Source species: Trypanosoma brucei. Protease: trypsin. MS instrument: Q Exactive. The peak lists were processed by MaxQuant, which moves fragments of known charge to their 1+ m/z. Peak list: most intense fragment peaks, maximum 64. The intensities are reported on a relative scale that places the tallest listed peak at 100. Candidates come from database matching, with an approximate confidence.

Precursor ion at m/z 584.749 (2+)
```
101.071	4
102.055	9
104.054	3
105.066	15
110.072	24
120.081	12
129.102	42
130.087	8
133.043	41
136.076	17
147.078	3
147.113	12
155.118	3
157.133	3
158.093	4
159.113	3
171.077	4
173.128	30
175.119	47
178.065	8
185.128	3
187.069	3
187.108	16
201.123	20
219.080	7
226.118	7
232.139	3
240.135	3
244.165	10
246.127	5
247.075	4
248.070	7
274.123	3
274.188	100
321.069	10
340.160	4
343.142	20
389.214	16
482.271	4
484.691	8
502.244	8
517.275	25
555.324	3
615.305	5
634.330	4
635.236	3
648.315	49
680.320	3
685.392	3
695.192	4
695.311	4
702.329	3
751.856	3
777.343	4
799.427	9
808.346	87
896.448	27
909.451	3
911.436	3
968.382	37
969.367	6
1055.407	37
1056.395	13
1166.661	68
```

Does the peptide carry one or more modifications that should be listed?
Yes, it bears carbamidomethylation on C3 and carbamidomethylation on C4.

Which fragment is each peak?
175.12 is y1 +R, 274.19 is y2 +V, 389.21 is y3 +D, 517.28 is y4 +Q, 648.32 is y5 +M, 808.35 is y6 +C[Carbamidomethyl], 968.38 is y7 +C[Carbamidomethyl], 484.69 is y7(2+), 1055.41 is y8 +S, 201.12 is b2 +LS, 158.09 is y1-NH3, 343.14 is b3-H2O, 173.13 is a2, 248.07 is int. SC[Carbamidomethyl], 321.07 is int. C[Carbamidomethyl]C[Carbamidomethyl], 101.07 is immonium Q, 104.05 is immonium M, 133.04 is immonium C(cam)

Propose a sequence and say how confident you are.
LSC[Carbamidomethyl]C[Carbamidomethyl]MQDVR (99%)

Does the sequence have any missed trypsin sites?
There are none.